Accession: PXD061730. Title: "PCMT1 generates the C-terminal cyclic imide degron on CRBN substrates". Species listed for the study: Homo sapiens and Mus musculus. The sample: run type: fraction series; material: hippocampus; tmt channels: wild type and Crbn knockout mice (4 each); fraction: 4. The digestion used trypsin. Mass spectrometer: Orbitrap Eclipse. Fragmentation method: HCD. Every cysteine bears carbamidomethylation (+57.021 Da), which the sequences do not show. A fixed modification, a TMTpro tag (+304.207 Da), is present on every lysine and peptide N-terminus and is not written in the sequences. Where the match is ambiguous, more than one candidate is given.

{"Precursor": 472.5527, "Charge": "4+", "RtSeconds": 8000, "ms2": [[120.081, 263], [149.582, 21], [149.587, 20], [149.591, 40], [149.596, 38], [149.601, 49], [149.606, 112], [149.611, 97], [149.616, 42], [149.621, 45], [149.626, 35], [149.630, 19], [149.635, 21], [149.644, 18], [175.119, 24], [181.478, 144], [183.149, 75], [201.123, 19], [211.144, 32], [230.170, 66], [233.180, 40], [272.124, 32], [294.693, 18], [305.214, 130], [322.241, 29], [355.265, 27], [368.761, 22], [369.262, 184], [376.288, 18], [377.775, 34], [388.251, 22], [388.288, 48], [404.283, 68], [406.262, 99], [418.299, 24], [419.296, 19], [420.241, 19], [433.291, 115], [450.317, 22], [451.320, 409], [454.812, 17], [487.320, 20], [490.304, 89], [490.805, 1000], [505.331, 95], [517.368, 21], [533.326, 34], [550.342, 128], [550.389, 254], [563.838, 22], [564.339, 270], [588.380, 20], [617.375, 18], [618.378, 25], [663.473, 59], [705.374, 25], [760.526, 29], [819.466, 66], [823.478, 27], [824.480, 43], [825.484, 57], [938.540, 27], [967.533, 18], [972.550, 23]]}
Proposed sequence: KQDFPLVK
Probability correct: 99%
Could also be: n/a
PTMs: only the fixed ones; Matched intensity: 57%; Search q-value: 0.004; Precursor neutral mass: 1886.182 Da
Fragment annotation: 451.320 = y1; 550.389 = y2; 663.473 = y3; 760.526 = y4; 369.262 = b1++; 433.291 = b2++; 490.805 = b3++; 564.339 = b4++; 183.149 = int(PL-CO); 211.144 = int(PL); 120.081 = F immonium; 305.214 = tag ion